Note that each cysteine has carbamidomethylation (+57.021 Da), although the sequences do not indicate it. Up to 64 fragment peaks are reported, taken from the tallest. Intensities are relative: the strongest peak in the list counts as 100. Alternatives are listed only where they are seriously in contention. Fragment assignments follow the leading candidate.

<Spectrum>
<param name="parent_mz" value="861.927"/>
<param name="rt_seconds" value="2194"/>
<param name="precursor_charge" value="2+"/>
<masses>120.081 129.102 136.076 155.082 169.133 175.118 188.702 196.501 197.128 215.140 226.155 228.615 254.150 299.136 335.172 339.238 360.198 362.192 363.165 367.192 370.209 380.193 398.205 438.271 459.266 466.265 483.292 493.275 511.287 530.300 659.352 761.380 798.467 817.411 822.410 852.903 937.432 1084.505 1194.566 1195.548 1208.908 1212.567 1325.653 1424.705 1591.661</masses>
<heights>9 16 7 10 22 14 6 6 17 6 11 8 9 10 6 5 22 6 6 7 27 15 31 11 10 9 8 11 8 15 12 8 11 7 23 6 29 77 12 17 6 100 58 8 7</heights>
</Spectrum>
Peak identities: 175.118 is y1 +R, 360.198 is y3 +AN, 459.266 is y4 +V, 530.300 is y5 +A, 659.352 is y6 +E, 822.410 is y7 +Y, 937.432 is y8 +D, 1084.505 is y9 +F, 1212.567 is y10 +Q, 1325.653 is y11 +L, 1424.705 is y12 +V, 761.380 is y13++ +P, 299.136 is b4, 398.205 is b5 +V, 511.287 is b6 +L, 1194.566 is y10-H2O, 1195.548 is y10-NH3, 380.193 is b5-H2O, 493.275 is b6-H2O, 370.209 is a5, 483.292 is a6, 155.082 is internal-GP, 169.133 is internal-PV-CO, 197.128 is internal-PV, 254.150 is internal-GPV, 438.271 is internal-PVLQ, 120.081 is imm F, 136.076 is imm Y
Peptide call: SGGPVLQFDYEAVANR
Confidence: high, 99%
Modified residues: none
Calculated mass: 1721.8373 Da
Intensity explained: 82%
Cleavages seen: 12 of 15
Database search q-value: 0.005
Organism: Homo sapiens
Order not fixed by the main ion series: S1-G3, A14-N15

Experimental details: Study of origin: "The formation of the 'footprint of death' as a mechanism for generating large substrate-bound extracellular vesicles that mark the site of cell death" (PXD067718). Species: Homo sapiens. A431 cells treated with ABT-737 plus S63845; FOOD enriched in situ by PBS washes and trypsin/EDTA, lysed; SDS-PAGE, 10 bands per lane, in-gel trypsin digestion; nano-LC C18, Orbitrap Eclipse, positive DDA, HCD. Experimental condition: strain: A431; treatment: BH3-mimetic cocktail (ABT-737 plus S63845); dose: 2.5 µM ABT-737, 0.5 µM S63845. For digestion, trypsin was used. Note that the data were acquired on Orbitrap Eclipse with HCD fragmentation.